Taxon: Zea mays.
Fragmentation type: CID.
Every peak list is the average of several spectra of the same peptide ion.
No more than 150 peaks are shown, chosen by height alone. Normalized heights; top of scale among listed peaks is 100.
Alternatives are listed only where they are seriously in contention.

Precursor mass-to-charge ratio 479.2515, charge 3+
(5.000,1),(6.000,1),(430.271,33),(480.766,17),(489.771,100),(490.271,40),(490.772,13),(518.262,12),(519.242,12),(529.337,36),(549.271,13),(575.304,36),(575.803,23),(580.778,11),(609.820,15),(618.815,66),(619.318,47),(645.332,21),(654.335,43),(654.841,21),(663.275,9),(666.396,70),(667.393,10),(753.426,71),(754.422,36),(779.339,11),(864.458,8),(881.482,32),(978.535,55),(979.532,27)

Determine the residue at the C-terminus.
The residue is arginine (R).

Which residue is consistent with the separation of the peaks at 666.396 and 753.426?
Taking the difference yields 87.030, in agreement with serine (S), residue mass 87.032.

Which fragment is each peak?
y(4) at 430.271, y(5) at 529.337, y(6) at 666.396, y(7) at 753.426, y(8) at 881.482, y(9) at 978.535, y(9)^2+ at 489.771, y(11)^2+ at 575.304, y(12)^2+ at 618.815, y(13)^2+ at 654.335, y(8)-NH3 at 864.458, y(13)-H2O^2+ at 645.332, int PQSHV at 549.271, y(9)^2+ 13C at 490.271, y(9)^2+ 13C2 at 490.772, y(11)^2+ 13C at 575.803, y(12)^2+ 13C at 619.318, y(13)^2+ 13C at 654.841, y(6) 13C at 667.393, y(7) 13C at 754.422, y(9) 13C at 979.532

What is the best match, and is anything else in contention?
GAASGNPQSHVVVGR
Posterior probability: 99%

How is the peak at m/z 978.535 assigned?
Ion: y(9). m/z: 978.535. Corresponds to the last 9 residues (PQSHVVVGR), charge 1+.

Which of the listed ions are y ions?
y4, y5, y6, y7, y8, y9, y11, y12 and y13.

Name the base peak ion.
The signal at m/z 489.771 is annotated y(9)^2+: the last 9 residues (PQSHVVVGR), charge 2+.